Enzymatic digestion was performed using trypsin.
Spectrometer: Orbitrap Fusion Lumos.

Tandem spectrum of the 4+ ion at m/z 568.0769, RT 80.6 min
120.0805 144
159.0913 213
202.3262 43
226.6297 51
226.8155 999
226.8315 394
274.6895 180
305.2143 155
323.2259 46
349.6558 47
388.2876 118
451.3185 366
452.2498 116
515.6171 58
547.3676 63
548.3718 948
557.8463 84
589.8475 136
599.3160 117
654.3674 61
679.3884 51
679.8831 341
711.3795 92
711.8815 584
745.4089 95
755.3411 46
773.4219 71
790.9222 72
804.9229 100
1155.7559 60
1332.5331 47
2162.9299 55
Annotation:
ion	m/z
F immonium	120.0805
W immonium	159.0913
y2 2+	274.6895
cleaved tag	305.2143
y1	451.3185
b1	452.2498
y2	548.3718
b4 2+	589.8475
b2	599.3160
b5 2+	654.3674
b6 2+	711.8815
b7 2+	804.9229
Leading candidate: [TMTpro]-M[Oxidation]FFK[TMTpro]EDWIPK[TMTpro]
Match confidence: 0.99
Chemical formula: C90[13C]21H168N16[15N]6O25S | Precursor mass error: -0.6 ppm | Cleavages seen: 8 of 9 | Order taken from the database: F3-K4